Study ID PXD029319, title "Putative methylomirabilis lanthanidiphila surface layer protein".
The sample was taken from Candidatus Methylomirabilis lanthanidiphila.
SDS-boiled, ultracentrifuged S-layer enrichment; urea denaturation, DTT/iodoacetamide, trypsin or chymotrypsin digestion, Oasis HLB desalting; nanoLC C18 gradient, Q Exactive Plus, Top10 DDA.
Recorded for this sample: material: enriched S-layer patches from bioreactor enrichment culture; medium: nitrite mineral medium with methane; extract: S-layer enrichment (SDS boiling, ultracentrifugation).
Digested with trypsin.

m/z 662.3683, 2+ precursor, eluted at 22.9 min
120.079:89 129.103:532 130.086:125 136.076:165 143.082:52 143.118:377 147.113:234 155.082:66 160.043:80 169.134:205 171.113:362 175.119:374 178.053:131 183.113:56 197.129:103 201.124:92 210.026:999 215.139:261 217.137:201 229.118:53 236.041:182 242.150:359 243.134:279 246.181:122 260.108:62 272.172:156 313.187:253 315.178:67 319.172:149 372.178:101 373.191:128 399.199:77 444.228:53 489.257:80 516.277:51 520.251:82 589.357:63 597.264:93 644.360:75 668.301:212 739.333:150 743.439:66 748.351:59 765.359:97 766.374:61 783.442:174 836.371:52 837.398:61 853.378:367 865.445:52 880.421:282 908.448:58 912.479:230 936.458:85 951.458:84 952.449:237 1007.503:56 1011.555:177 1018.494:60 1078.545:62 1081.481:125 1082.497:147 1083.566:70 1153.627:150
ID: AVAAVEGHTIEVK - almost certain
Calculated monoisotopic mass: 1322.7194 Da
Precursor mass error: +2.0 ppm
Intensity explained: 32%
Protein: Membrane protein YdgH (ydgH, A0A564ZPE4)
Protein positions: 458-470
Organism: Candidatus Methylomirabilis
Residues whose order the peaks leave open: A1-V2, G7-H8, T9-E11
Explained peaks:
129.103: y1-H2O+
130.086: y1-NH3+
143.118: a2+
147.113: y1+
171.113: b2+
242.150: b3+
246.181: y2+
313.187: b4+
589.357: y5+
783.442: y7+
912.479: y8+
1011.555: y9+
1078.545: b11+
1153.627: y11+